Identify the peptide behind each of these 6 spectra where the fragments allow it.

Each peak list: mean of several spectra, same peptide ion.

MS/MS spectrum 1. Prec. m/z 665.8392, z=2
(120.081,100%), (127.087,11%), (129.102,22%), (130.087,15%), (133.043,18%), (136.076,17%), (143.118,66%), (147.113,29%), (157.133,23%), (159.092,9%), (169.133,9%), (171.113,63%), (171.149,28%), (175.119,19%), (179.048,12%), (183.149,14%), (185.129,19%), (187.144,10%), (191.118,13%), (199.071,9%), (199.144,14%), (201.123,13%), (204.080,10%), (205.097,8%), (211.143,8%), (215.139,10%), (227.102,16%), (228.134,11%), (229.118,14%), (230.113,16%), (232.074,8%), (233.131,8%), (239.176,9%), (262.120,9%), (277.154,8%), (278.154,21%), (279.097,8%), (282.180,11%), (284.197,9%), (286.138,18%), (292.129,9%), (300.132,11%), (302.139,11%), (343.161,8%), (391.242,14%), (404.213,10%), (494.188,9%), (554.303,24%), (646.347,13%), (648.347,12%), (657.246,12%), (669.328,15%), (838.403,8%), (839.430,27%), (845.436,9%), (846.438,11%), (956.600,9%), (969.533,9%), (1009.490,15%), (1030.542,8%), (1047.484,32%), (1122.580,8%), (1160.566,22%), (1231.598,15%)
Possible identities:
1. VALY[+44.9851]GIDYLMK: very strong
Modifications: nitration on Y4
Intensity explained: 40%
Fragment matches:
(120.081,100%) [unassigned], (127.087,11%) [unassigned], (129.102,22%) [y_1-18], (130.087,15%) [y_1-17], (133.043,18%) [unassigned], (136.076,17%) [immonium Y], (143.118,66%) [a_2], (147.113,29%) [y_1], (157.133,23%) [unassigned], (159.092,9%) [unassigned], (169.133,9%) [unassigned], (171.113,63%) [b_2], (171.149,28%) [unassigned], (175.119,19%) [unassigned], (179.048,12%) [unassigned], (183.149,14%) [unassigned], (185.129,19%) [unassigned], (187.144,10%) [unassigned], (191.118,13%) [unassigned], (199.071,9%) [unassigned], (199.144,14%) [unassigned], (201.123,13%) [unassigned], (204.080,10%) [unassigned], (205.097,8%) [unassigned], (211.143,8%) [unassigned], (215.139,10%) [unassigned], (227.102,16%) [unassigned], (228.134,11%) [unassigned], (229.118,14%) [unassigned], (230.113,16%) [unassigned], (232.074,8%) [unassigned], (233.131,8%) [unassigned], (239.176,9%) [unassigned], (262.120,9%) [unassigned], (277.154,8%) [unassigned], (278.154,21%) [y_2], (279.097,8%) [unassigned], (282.180,11%) [unassigned], (284.197,9%) [b_3], (286.138,18%) [GID internal], (292.129,9%) [unassigned], (300.132,11%) [unassigned], (302.139,11%) [unassigned], (343.161,8%) [unassigned], (391.242,14%) [y_3], (404.213,10%) [unassigned], (494.188,9%) [Y[+44.9851]GID internal], (554.303,24%) [y_4], (646.347,13%) [unassigned], (648.347,12%) [unassigned], (657.246,12%) [unassigned], (669.328,15%) [y_5], (838.403,8%) [unassigned], (839.430,27%) [y_7], (845.436,9%) [unassigned], (846.438,11%) [unassigned], (956.600,9%) [unassigned], (969.533,9%) [unassigned], (1009.490,15%) [unassigned], (1030.542,8%) [unassigned], (1047.484,32%) [y_8], (1122.580,8%) [unassigned], (1160.566,22%) [y_9], (1231.598,15%) [y_10]

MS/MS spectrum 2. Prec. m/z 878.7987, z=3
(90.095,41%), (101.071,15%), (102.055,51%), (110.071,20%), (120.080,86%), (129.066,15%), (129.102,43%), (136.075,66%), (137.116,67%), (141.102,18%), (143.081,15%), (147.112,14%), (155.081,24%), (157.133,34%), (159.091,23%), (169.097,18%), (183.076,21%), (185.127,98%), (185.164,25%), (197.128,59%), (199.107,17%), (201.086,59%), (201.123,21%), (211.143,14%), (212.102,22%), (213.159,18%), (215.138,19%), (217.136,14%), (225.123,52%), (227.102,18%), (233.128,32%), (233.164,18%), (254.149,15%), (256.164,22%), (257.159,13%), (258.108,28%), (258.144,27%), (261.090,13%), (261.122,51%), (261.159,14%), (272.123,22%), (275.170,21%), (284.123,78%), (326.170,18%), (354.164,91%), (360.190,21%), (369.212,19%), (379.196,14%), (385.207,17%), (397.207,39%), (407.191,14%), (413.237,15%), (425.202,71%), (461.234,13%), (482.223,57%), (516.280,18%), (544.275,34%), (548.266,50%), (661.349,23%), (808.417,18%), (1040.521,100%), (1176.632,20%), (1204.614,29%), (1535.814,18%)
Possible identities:
1. LAAEVLEMIEPYVK[+8.0142]PGVSTGELDR[+10.0083]: strong
Modifications: a heavy SILAC label on K14 and a heavy SILAC label on R24
Intensity explained: 21%
Fragment matches:
(90.095,41%) [unassigned], (101.071,15%) [unassigned], (102.055,51%) [immonium E], (110.071,20%) [unassigned], (120.080,86%) [unassigned], (129.066,15%) [unassigned], (129.102,43%) [unassigned], (136.075,66%) [immonium Y], (137.116,67%) [unassigned], (141.102,18%) [unassigned], (143.081,15%) [unassigned], (147.112,14%) [unassigned], (155.081,24%) [unassigned], (157.133,34%) [a_2], (159.091,23%) [unassigned], (169.097,18%) [unassigned], (183.076,21%) [unassigned], (185.127,98%) [b_2], (185.164,25%) [unassigned], (197.128,59%) [unassigned], (199.107,17%) [unassigned], (201.086,59%) [unassigned], (201.123,21%) [unassigned], (211.143,14%) [unassigned], (212.102,22%) [unassigned], (213.159,18%) [unassigned], (215.138,19%) [unassigned], (217.136,14%) [unassigned], (225.123,52%) [unassigned], (227.102,18%) [unassigned], (233.128,32%) [unassigned], (233.164,18%) [unassigned], (254.149,15%) [unassigned], (256.164,22%) [b_3], (257.159,13%) [unassigned], (258.108,28%) [unassigned], (258.144,27%) [unassigned], (261.090,13%) [unassigned], (261.122,51%) [unassigned], (261.159,14%) [unassigned], (272.123,22%) [unassigned], (275.170,21%) [unassigned], (284.123,78%) [unassigned], (326.170,18%) [unassigned], (354.164,91%) [unassigned], (360.190,21%) [unassigned], (369.212,19%) [unassigned], (379.196,14%) [unassigned], (385.207,17%) [b_4], (397.207,39%) [unassigned], (407.191,14%) [unassigned], (413.237,15%) [y_3], (425.202,71%) [unassigned], (461.234,13%) [unassigned], (482.223,57%) [unassigned], (516.280,18%) [unassigned], (544.275,34%) [unassigned], (548.266,50%) [unassigned], (661.349,23%) [unassigned], (808.417,18%) [unassigned], (1040.521,100%) [y_10], (1176.632,20%) [y_11], (1204.614,29%) [unassigned], (1535.814,18%) [y_14]

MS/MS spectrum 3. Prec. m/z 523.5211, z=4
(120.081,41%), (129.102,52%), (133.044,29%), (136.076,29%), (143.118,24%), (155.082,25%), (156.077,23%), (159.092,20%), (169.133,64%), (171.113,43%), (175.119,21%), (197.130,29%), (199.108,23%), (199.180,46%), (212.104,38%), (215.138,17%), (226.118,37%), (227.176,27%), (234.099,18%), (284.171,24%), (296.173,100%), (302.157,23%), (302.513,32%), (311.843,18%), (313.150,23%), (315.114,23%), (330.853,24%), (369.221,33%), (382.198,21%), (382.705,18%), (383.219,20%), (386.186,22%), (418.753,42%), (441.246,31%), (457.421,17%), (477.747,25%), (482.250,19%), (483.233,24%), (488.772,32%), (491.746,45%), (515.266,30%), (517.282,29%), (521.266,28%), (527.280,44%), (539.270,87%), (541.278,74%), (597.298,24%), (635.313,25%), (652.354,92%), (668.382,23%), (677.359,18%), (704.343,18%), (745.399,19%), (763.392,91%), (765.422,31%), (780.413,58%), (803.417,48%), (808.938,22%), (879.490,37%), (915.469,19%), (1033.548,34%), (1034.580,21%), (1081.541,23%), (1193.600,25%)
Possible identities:
1. PTNKPNLVC[+57.0215]GPVQICWHK: strong
Modifications: carbamidomethylation on C9
Intensity explained: 26%
Fragment matches:
(120.081,41%) [unassigned], (129.102,52%) [y_1-18], (133.044,29%) [immonium C(cam)], (136.076,29%) [unassigned], (143.118,24%) [unassigned], (155.082,25%) [unassigned], (156.077,23%) [unassigned], (159.092,20%) [immonium W], (169.133,64%) [unassigned], (171.113,43%) [a_2], (175.119,21%) [unassigned], (197.130,29%) [unassigned], (199.108,23%) [b_2], (199.180,46%) [unassigned], (212.104,38%) [unassigned], (215.138,17%) [unassigned], (226.118,37%) [unassigned], (227.176,27%) [unassigned], (234.099,18%) [unassigned], (284.171,24%) [y_2], (296.173,100%) [unassigned], (302.157,23%) [unassigned], (302.513,32%) [unassigned], (311.843,18%) [unassigned], (313.150,23%) [b_3], (315.114,23%) [C[+57.0215]GP internal], (330.853,24%) [unassigned], (369.221,33%) [unassigned], (382.198,21%) [unassigned], (382.705,18%) [unassigned], (383.219,20%) [b_7^2], (386.186,22%) [unassigned], (418.753,42%) [unassigned], (441.246,31%) [b_4], (457.421,17%) [unassigned], (477.747,25%) [unassigned], (482.250,19%) [unassigned], (483.233,24%) [unassigned], (488.772,32%) [unassigned], (491.746,45%) [unassigned], (515.266,30%) [unassigned], (517.282,29%) [unassigned], (521.266,28%) [b_5-17], (527.280,44%) [unassigned], (539.270,87%) [unassigned], (541.278,74%) [b_10^2], (597.298,24%) [unassigned], (635.313,25%) [b_6-17], (652.354,92%) [b_6], (668.382,23%) [unassigned], (677.359,18%) [unassigned], (704.343,18%) [unassigned], (745.399,19%) [unassigned], (763.392,91%) [unassigned], (765.422,31%) [b_7], (780.413,58%) [unassigned], (803.417,48%) [unassigned], (808.938,22%) [unassigned], (879.490,37%) [unassigned], (915.469,19%) [unassigned], (1033.548,34%) [unassigned], (1034.580,21%) [unassigned], (1081.541,23%) [b_10], (1193.600,25%) [unassigned]

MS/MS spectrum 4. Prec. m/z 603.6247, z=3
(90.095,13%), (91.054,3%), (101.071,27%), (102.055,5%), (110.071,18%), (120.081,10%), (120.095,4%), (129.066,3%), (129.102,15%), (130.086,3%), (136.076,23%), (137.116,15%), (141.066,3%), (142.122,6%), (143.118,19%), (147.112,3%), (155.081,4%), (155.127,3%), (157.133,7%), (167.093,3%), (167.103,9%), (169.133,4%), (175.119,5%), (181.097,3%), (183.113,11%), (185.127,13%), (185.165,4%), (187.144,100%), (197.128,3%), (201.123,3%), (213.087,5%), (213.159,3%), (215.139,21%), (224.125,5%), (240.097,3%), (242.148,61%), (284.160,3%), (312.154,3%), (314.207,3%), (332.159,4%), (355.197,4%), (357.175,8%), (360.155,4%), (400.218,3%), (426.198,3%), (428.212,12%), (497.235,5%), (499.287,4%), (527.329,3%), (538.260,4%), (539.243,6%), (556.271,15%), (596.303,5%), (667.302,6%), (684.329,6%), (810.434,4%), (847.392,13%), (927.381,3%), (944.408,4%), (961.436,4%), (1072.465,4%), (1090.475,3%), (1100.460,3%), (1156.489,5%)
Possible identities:
1. TLVAVM[+57.0215]ENYQQADGR[+57.0215]: weak
Fragment matches:
(90.095,13%) [unassigned], (91.054,3%) [unassigned], (101.071,27%) [immonium Q], (102.055,5%) [immonium E], (110.071,18%) [unassigned], (120.081,10%) [unassigned], (120.095,4%) [unassigned], (129.066,3%) [unassigned], (129.102,15%) [unassigned], (130.086,3%) [unassigned], (136.076,23%) [immonium Y], (137.116,15%) [unassigned], (141.066,3%) [unassigned], (142.122,6%) [unassigned], (143.118,19%) [unassigned], (147.112,3%) [unassigned], (155.081,4%) [unassigned], (155.127,3%) [unassigned], (157.133,7%) [unassigned], (167.093,3%) [unassigned], (167.103,9%) [unassigned], (169.133,4%) [unassigned], (175.119,5%) [unassigned], (181.097,3%) [unassigned], (183.113,11%) [unassigned], (185.127,13%) [unassigned], (185.165,4%) [unassigned], (187.144,100%) [a_2], (197.128,3%) [b_2-18], (201.123,3%) [unassigned], (213.087,5%) [unassigned], (213.159,3%) [unassigned], (215.139,21%) [b_2], (224.125,5%) [unassigned], (240.097,3%) [unassigned], (242.148,61%) [unassigned], (284.160,3%) [unassigned], (312.154,3%) [unassigned], (314.207,3%) [b_3], (332.159,4%) [unassigned], (355.197,4%) [unassigned], (357.175,8%) [y_6-18^2], (360.155,4%) [unassigned], (400.218,3%) [unassigned], (426.198,3%) [unassigned], (428.212,12%) [unassigned], (497.235,5%) [unassigned], (499.287,4%) [unassigned], (527.329,3%) [unassigned], (538.260,4%) [unassigned], (539.243,6%) [unassigned], (556.271,15%) [unassigned], (596.303,5%) [unassigned], (667.302,6%) [unassigned], (684.329,6%) [unassigned], (810.434,4%) [unassigned], (847.392,13%) [unassigned], (927.381,3%) [unassigned], (944.408,4%) [unassigned], (961.436,4%) [unassigned], (1072.465,4%) [unassigned], (1090.475,3%) [unassigned], (1100.460,3%) [unassigned], (1156.489,5%) [unassigned]

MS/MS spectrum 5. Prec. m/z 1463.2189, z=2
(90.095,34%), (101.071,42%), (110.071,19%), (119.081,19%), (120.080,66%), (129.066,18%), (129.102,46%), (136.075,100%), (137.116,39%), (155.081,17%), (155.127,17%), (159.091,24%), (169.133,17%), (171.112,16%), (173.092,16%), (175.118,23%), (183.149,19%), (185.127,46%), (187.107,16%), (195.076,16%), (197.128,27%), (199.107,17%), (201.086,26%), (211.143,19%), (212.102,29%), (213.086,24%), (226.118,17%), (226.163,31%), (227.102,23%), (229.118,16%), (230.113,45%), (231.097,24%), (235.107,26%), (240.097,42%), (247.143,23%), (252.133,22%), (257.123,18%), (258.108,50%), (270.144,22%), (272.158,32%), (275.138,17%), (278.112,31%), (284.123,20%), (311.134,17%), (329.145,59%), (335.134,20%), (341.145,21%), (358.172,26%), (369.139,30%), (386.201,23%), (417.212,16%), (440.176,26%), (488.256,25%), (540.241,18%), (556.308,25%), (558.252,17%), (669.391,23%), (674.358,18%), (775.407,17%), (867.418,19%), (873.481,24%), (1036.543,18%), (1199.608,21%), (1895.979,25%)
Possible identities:
1. TQQEAYVF[+0.9840]APATLSN[+0.9840]IYYGFLAVNSR: weak
2. TQQEAYVF[+0.9840]APATLSNIYYGFLAVN[+0.9840]SR: very weak
The peaks do not settle the modification site.
Fragment matches for the first candidate:
(90.095,34%) [unassigned], (101.071,42%) [immonium Q], (110.071,19%) [unassigned], (119.081,19%) [unassigned], (120.080,66%) [immonium F], (129.066,18%) [unassigned], (129.102,46%) [unassigned], (136.075,100%) [immonium Y], (137.116,39%) [unassigned], (155.081,17%) [unassigned], (155.127,17%) [unassigned], (159.091,24%) [unassigned], (169.133,17%) [unassigned], (171.112,16%) [unassigned], (173.092,16%) [unassigned], (175.118,23%) [y_1], (183.149,19%) [unassigned], (185.127,46%) [unassigned], (187.107,16%) [unassigned], (195.076,16%) [unassigned], (197.128,27%) [unassigned], (199.107,17%) [unassigned], (201.086,26%) [unassigned], (211.143,19%) [unassigned], (212.102,29%) [b_2-18], (213.086,24%) [b_2-17], (226.118,17%) [unassigned], (226.163,31%) [unassigned], (227.102,23%) [unassigned], (229.118,16%) [unassigned], (230.113,45%) [b_2], (231.097,24%) [unassigned], (235.107,26%) [unassigned], (240.097,42%) [unassigned], (247.143,23%) [unassigned], (252.133,22%) [PAT-18 internal], (257.123,18%) [unassigned], (258.108,50%) [unassigned], (270.144,22%) [PAT internal], (272.158,32%) [unassigned], (275.138,17%) [unassigned], (278.112,31%) [unassigned], (284.123,20%) [unassigned], (311.134,17%) [QEA-18 internal], (329.145,59%) [QEA internal], (335.134,20%) [unassigned], (341.145,21%) [b_3-17], (358.172,26%) [b_3], (369.139,30%) [unassigned], (386.201,23%) [unassigned], (417.212,16%) [unassigned], (440.176,26%) [unassigned], (488.256,25%) [unassigned], (540.241,18%) [b_5-18], (556.308,25%) [unassigned], (558.252,17%) [b_5], (669.391,23%) [unassigned], (674.358,18%) [unassigned], (775.407,17%) [unassigned], (867.418,19%) [unassigned], (873.481,24%) [unassigned], (1036.543,18%) [unassigned], (1199.608,21%) [unassigned], (1895.979,25%) [unassigned]

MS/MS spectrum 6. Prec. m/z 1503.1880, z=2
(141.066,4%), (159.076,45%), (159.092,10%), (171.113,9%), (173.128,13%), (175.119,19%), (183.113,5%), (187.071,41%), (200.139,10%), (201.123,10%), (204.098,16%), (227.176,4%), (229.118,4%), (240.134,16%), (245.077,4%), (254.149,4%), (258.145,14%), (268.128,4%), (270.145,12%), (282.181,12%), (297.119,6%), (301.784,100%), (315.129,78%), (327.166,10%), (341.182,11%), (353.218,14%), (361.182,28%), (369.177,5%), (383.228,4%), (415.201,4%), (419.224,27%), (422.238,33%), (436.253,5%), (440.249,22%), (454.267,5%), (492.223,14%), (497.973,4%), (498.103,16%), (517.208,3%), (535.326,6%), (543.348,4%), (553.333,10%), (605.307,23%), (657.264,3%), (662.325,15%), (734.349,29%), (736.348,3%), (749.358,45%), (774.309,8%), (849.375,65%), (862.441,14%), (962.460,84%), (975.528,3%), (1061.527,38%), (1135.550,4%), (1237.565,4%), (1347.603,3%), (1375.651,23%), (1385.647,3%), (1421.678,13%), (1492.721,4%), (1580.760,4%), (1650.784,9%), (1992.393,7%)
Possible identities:
1. GET[+79.9663]QALVTATLGT[+79.9663]ARDAQVLDELMGER: weak
2. GET[+79.9663]QALVTAT[+79.9663]LGTARDAQVLDELMGER: very weak
3. GETQALVT[+79.9663]ATLGT[+79.9663]ARDAQVLDELMGER: very weak
4. GET[+79.9663]QALVT[+79.9663]ATLGTARDAQVLDELMGER: very weak
The peaks do not settle the modification site.
Fragment matches for the first candidate:
(141.066,4%) [unassigned], (159.076,45%) [a_2], (159.092,10%) [unassigned], (171.113,9%) [unassigned], (173.128,13%) [unassigned], (175.119,19%) [y_1], (183.113,5%) [unassigned], (187.071,41%) [b_2], (200.139,10%) [unassigned], (201.123,10%) [unassigned], (204.098,16%) [unassigned], (227.176,4%) [unassigned], (229.118,4%) [unassigned], (240.134,16%) [unassigned], (245.077,4%) [unassigned], (254.149,4%) [unassigned], (258.145,14%) [unassigned], (268.128,4%) [unassigned], (270.145,12%) [unassigned], (282.181,12%) [unassigned], (297.119,6%) [unassigned], (301.784,100%) [unassigned], (315.129,78%) [DAQ internal], (327.166,10%) [unassigned], (341.182,11%) [unassigned], (353.218,14%) [unassigned], (361.182,28%) [y_3], (369.177,5%) [unassigned], (383.228,4%) [unassigned], (415.201,4%) [unassigned], (419.224,27%) [unassigned], (422.238,33%) [unassigned], (436.253,5%) [unassigned], (440.249,22%) [unassigned], (454.267,5%) [unassigned], (492.223,14%) [y_4], (497.973,4%) [unassigned], (498.103,16%) [unassigned], (517.208,3%) [unassigned], (535.326,6%) [unassigned], (543.348,4%) [unassigned], (553.333,10%) [unassigned], (605.307,23%) [y_5], (657.264,3%) [unassigned], (662.325,15%) [unassigned], (734.349,29%) [y_6], (736.348,3%) [unassigned], (749.358,45%) [unassigned], (774.309,8%) [unassigned], (849.375,65%) [y_7], (862.441,14%) [unassigned], (962.460,84%) [y_8], (975.528,3%) [unassigned], (1061.527,38%) [y_9], (1135.550,4%) [unassigned], (1237.565,4%) [unassigned], (1347.603,3%) [unassigned], (1375.651,23%) [y_12], (1385.647,3%) [unassigned], (1421.678,13%) [unassigned], (1492.721,4%) [unassigned], (1580.760,4%) [unassigned], (1650.784,9%) [unassigned], (1992.393,7%) [unassigned]

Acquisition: The specimen is from Escherichia coli. Fragmentation method: HCD.